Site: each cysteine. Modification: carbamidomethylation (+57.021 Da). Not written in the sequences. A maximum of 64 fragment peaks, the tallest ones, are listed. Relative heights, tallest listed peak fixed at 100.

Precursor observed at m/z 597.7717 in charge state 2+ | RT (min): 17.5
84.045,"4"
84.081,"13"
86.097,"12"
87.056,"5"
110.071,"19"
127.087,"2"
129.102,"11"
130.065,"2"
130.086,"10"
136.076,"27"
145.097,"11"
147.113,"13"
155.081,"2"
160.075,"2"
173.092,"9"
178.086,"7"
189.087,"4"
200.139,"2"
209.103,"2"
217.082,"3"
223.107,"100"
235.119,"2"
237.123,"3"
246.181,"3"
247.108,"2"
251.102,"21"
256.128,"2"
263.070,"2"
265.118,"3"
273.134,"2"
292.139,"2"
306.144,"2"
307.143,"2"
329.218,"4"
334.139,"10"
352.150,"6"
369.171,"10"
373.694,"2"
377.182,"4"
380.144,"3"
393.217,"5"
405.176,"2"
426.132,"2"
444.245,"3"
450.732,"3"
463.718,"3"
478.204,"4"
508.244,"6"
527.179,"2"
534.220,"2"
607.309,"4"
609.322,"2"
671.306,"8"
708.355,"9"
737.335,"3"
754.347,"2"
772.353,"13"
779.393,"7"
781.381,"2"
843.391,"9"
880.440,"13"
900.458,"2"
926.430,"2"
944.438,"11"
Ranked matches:
#1 SYTATYDM(+15.99)VK, very high
Chemical formula: C52H79N11O19S
Precursor mass error: +1.2 ppm
Explained intensity: 77%
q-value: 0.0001
Protein match: UDP-N-acetylglucosamine 1-carboxyvinyltransferase (murA, A3DHV1)
Protein positions: 81-90
Species: Acetivibrio thermocellus
Observed mass: 1193.529 Da
Residues whose order the peaks leave open: S1-Y2
Ion assignments:
84.045,"4" [?]
84.081,"13" [imm. K-NH3]
86.097,"12" [?]
87.056,"5" [?]
110.071,"19" [?]
127.087,"2" [?]
129.102,"11" [y1-H2O]
130.065,"2" [?]
130.086,"10" [y1-NH3]
136.076,"27" [imm. Y]
145.097,"11" [int(TA-CO)]
147.113,"13" [y1]
155.081,"2" [int(TA-H2O)]
160.075,"2" [?]
173.092,"9" [int(TA)]
178.086,"7" [?]
189.087,"4" [?]
200.139,"2" [?]
209.103,"2" [?]
217.082,"3" [?]
223.107,"100" [a2]
235.119,"2" [?]
237.123,"3" [int(YT-CO)]
246.181,"3" [y2]
247.108,"2" [int(YT-H2O)]
251.102,"21" [b2]
256.128,"2" [?]
263.070,"2" [int(DM(+15.99))]
265.118,"3" [int(YT)]
273.134,"2" [?]
292.139,"2" [?]
306.144,"2" [?]
307.143,"2" [?]
329.218,"4" [y3-CH4SO]
334.139,"10" [b3-H2O]
352.150,"6" [b3]
369.171,"10" [?]
373.694,"2" [?]
377.182,"4" [?]
380.144,"3" [int(TYD)]
393.217,"5" [y3]
405.176,"2" [b4-H2O]
426.132,"2" [int(YDM(+15.99))]
444.245,"3" [y4-CH4SO]
450.732,"3" [?]
463.718,"3" [y8-H2O++]
478.204,"4" [?]
508.244,"6" [y4]
527.179,"2" [int(TYDM(+15.99))]
534.220,"2" [?]
607.309,"4" [y5-CH4SO]
609.322,"2" [?]
671.306,"8" [y5]
708.355,"9" [y6-CH4SO]
737.335,"3" [?]
754.347,"2" [y6-H2O]
772.353,"13" [y6]
779.393,"7" [y7-CH4SO]
781.381,"2" [?]
843.391,"9" [y7]
880.440,"13" [y8-CH4SO]
900.458,"2" [?]
926.430,"2" [y8-H2O]
944.438,"11" [y8]

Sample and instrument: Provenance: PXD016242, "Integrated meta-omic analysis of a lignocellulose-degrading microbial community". Sample conditions: organism: SEM1b microbial consortium (Ruminiclostridium thermocellum, Coprothermobacter proteolyticus, Methanothermobacter thermautotrophicus and others); material: cells from culture; medium: spruce cellulose medium; time: 23 h. Enzyme used for proteolysis: trypsin. Spectra were acquired by HCD fragmentation; the instrument was Q Exactive.